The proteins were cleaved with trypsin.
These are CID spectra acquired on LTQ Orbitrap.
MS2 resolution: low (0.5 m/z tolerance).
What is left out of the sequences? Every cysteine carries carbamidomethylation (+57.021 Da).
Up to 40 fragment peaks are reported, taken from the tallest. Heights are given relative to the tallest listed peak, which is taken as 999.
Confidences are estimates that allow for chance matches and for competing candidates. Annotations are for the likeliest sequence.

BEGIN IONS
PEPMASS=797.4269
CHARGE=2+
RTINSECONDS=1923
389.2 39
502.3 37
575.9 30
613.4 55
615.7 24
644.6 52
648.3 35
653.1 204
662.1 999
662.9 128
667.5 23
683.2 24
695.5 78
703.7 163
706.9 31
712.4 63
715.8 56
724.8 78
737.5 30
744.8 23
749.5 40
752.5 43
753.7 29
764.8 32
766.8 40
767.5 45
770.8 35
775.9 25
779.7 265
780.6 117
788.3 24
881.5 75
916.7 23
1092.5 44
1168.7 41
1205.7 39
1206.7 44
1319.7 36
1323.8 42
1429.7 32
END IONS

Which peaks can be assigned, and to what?
* 389.2 = y3
* 502.3 = y4
* 752.5 = y6
* 881.5 = y7
* 1168.7 = y9
* 613.4 = y10^2
* 662.1 = y11^2
* 712.4 = y12^2
* 1092.5 = b10
* 1205.7 = b11
* 1319.7 = b12
* 575.9 = y9-H2O^2
* 653.1 = y11-H2O^2
* 703.7 = y12-H2O^2
* 1429.7 = b13-H2O

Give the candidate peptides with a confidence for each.
LGTPGTWEHIINQK
Certainty: 0.99
Next best: none found